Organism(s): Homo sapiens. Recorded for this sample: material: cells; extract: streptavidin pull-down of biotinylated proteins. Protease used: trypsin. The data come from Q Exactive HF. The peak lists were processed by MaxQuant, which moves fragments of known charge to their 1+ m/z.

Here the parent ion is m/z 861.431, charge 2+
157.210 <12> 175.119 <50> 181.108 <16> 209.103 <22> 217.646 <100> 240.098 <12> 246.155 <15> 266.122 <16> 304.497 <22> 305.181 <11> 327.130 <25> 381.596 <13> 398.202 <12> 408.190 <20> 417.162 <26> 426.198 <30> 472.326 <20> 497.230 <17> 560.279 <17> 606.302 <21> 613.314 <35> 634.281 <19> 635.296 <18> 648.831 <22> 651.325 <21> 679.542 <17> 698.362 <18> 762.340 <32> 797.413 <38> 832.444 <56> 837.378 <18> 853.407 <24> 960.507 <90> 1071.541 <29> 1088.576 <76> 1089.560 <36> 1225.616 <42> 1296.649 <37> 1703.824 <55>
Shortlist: {"[-17.0265]-QQSVAHQQSGSELALR": "secure"}
PTMs: cyclisation to pyroglutamate on the N-terminus; Elemental formula: C71H116N24O26; Explained intensity: 63%; Taxon: Homo sapiens; Order not shown by the fragments: Q1-Q2, S9-E12, L13-L15
Assigned peaks:
960.507 y9
1088.576 y10
832.444 y8
175.119 y1
1225.616 y11
797.413 y15-17(2+)
1296.649 y12
613.314 y11(2+)
762.340 b7
426.198 b4
1071.541 y10-17
327.130 b3
648.831 y12(2+)
209.103 internal AH
472.326 y4
408.190 b4-18
634.281 b6
698.362 y13(2+)
497.230 b5
266.122 internal HQ
181.108 internal AH-28
240.098 b2
398.202 a4